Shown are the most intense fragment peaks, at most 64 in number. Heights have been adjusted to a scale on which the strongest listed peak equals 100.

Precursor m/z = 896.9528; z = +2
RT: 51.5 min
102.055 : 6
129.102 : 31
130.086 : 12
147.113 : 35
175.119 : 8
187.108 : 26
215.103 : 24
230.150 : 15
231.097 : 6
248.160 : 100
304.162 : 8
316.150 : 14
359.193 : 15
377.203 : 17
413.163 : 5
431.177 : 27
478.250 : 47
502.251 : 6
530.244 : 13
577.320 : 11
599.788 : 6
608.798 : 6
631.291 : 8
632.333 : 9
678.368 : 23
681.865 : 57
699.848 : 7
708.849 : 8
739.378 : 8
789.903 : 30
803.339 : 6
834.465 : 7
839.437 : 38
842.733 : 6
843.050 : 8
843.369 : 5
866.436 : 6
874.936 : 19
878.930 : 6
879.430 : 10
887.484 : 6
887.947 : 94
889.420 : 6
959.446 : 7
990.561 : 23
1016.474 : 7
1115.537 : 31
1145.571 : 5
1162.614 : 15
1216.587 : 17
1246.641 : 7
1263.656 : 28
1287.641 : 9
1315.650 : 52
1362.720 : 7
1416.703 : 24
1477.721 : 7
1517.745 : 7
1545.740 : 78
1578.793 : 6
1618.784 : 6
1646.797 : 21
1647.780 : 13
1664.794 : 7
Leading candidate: DVTDVTGDRGVTVTETK (99%)
Precursor mass error: +3.4 ppm
Cleavages seen: 15 of 16
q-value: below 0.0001
Measured neutral mass: 1791.891 Da
Annotation:
147.113: y1+
248.160: y2+
377.203: y3+
478.250: y4+
577.320: y5+
678.368: y6+
834.465: y8+
990.561: y9+
1162.614: y11+
1263.656: y12+
632.333: y12++
1362.720: y13+
681.865: y13++
739.378: y14++
1578.793: y15+
789.903: y15++
839.437: y16++
215.103: b2+
316.150: b3+
431.177: b4+
530.244: b5+
631.291: b6+
803.339: b8+
959.446: b9+
1016.474: b10+
1115.537: b11+
1216.587: b12+
608.798: b12++
1315.650: b13+
1416.703: b14+
708.849: b14++
1545.740: b15+
1646.797: b16+
129.102: y1-H2O+
130.086: y1-NH3+
230.150: y2-H2O+
359.193: y3-H2O+
1145.571: y11-NH3+
1246.641: y12-NH3+
413.163: b4-H2O+
599.788: b12-H2O++
699.848: b14-H2O++
187.108: a2+
502.251: a5+
1517.745: a15+
1618.784: a16+
887.947: parent-H2O++
231.097: internal TE
102.055: immonium E

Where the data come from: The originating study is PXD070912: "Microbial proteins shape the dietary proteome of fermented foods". The sample: material: tempeh; extract: SDS lysate, S-Trap tryptic peptides. Proteins were subjected to digestion with trypsin. Fragmentation was carried out by HCD, with Orbitrap Exploris 480 as the instrument.